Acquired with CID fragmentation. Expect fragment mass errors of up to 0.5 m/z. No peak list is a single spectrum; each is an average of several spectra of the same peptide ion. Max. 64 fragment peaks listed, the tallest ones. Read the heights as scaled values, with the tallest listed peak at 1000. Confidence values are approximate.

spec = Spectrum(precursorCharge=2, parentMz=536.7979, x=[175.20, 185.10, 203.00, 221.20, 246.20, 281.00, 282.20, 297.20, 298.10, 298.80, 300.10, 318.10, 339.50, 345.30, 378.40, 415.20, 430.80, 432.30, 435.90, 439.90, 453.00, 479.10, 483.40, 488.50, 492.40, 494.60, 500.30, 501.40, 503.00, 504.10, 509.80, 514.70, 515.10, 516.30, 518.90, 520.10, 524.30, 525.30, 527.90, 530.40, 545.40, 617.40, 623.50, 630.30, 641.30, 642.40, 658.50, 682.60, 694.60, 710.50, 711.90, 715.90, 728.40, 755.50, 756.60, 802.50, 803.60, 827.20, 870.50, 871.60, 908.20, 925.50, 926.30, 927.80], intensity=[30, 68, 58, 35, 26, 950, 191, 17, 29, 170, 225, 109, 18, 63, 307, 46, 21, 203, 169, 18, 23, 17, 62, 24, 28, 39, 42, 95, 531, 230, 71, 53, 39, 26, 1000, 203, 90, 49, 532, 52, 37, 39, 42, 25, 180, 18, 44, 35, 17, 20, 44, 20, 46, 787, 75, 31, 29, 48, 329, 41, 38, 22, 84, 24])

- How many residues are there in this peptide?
  Residues: 10.

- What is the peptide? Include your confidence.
  DSDPLLSVVK
Match confidence: 0.99

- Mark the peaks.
  - a(2), 175.20
- b(2)-H2O, 185.10
- b(2), 203.00
- y(2), 246.20
- b(3)-H2O, 300.10
- b(3), 318.10
- y(3), 345.30
- y(7)++, 378.40
- y(4), 432.30
- y(8)++, 435.90
- p-H2O++, 527.90
- y(5), 545.40
- b(6), 641.30
- b(6) M+1, 642.40
- y(6), 658.50
- b(7), 728.40
- y(7), 755.50
- y(7) M+1, 756.60
- y(8), 870.50
- y(8) M+1, 871.60

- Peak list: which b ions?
  b2, b3, b6 and b7.